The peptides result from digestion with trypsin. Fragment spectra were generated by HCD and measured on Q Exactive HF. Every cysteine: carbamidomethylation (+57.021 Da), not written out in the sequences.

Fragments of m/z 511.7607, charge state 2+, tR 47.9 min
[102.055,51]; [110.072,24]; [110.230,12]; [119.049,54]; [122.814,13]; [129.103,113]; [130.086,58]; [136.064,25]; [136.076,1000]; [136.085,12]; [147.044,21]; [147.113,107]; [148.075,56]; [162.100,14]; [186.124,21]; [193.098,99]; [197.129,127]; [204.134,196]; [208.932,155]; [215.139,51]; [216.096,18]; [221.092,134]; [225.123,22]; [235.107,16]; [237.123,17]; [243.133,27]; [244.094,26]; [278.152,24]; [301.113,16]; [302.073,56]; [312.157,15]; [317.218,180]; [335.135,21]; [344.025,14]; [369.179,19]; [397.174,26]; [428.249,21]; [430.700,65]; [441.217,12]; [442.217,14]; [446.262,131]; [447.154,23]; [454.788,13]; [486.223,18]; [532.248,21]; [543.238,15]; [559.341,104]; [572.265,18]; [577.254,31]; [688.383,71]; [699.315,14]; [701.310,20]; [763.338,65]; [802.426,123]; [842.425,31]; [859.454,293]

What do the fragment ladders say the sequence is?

Since the precursor at m/z 511.7607 has charge 2+, its neutral mass is 1021.507 Da.

Reading from the C-terminal end, the y series starts at water plus a proton (19.018):
y1 147.113: +128.095 = K
y2 204.134: +57.021 = G
y3 317.218: +113.084 = L/I
y4 446.262: +129.044 = E
y5 559.341: +113.079 = L/I
y6 688.383: +129.042 = E
y7 802.426: +114.043 = N
y8 859.454: +57.028 = G
Spacing between the final y ion and MH+: 163.06 = Y

Stepping through the b ions from the N-terminus, beginning from a proton (1.007):
b2 221.092: +220.085 = a gap that may be G + Y (this step gives no order)
b3 335.135: +114.043 = N
b5 577.254: +242.119 = a gap that may be E + L/I, or K + N, or N + Q (this step gives no order)

The peptide matched here is YGNEIEIGK; its mass is calculated as 1021.508 Da. Caveat: nothing in these steps tells L from I.

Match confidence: high
Assigned peaks:
mz,ion
147.113,y1 +K
204.134,y2 +G
317.218,y3 +I
446.262,y4 +E
559.341,y5 +I
688.383,y6 +E
802.426,y7 +N
859.454,y8 +G
221.092,b2 +YG
335.135,b3 +N
577.254,b5 +EI
129.103,y1-H2O
130.086,y1-NH3
186.124,y2-H2O
428.249,y4-H2O
842.425,y8-NH3
447.154,b4-NH3
193.098,a2
215.139,EI-CO internal
216.096,NE-CO internal
225.123,EI-H2O internal
243.133,EI internal
244.094,NE internal
301.113,GNE internal
102.055,immonium E
136.076,immonium Y